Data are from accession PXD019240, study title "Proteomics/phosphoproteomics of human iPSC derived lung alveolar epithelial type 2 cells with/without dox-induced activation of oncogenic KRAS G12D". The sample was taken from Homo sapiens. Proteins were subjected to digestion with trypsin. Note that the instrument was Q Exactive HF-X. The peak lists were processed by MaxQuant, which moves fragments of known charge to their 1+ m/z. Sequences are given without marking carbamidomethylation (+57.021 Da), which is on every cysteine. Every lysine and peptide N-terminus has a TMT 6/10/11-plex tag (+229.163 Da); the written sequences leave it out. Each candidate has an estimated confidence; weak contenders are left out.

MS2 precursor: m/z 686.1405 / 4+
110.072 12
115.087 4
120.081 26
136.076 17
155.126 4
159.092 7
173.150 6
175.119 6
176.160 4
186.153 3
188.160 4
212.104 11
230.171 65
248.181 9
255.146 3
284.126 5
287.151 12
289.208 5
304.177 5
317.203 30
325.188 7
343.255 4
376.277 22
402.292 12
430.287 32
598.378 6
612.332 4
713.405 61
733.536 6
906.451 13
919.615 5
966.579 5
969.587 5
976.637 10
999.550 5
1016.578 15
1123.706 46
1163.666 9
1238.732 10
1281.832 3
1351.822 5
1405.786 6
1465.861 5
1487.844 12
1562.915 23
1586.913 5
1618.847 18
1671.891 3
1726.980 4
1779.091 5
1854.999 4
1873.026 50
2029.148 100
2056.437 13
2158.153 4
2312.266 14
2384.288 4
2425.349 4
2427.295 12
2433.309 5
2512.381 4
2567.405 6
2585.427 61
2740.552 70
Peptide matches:
1. SLPADFRYPNLDFGWKK: almost certain, 99%
Calculated mass: 2740.5309 Da
Precursor mass error: +0.7 ppm
Matched intensity: 60%
Bond coverage: 14 of 16
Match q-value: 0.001
Peak annotations:
y1 376.277
y2 733.536
y3 919.615
y4 976.637
y5 1123.706
y6 1238.732
y7 1351.822
y8 1465.861
y9 1562.915
y12 2029.148
y15 2312.266
y16 2425.349
b1 317.203
b2 430.287
b4 598.378
b5 713.405
b7 1016.578
b12 1618.847
b7-NH3 999.550
a1 289.208
a2 402.292
PN internal 212.104
PAD internal 284.126
FR internal 304.177
PNL internal 325.188
imm(F) 120.081
imm(Y) 136.076
imm(W) 159.092
whole tag 230.171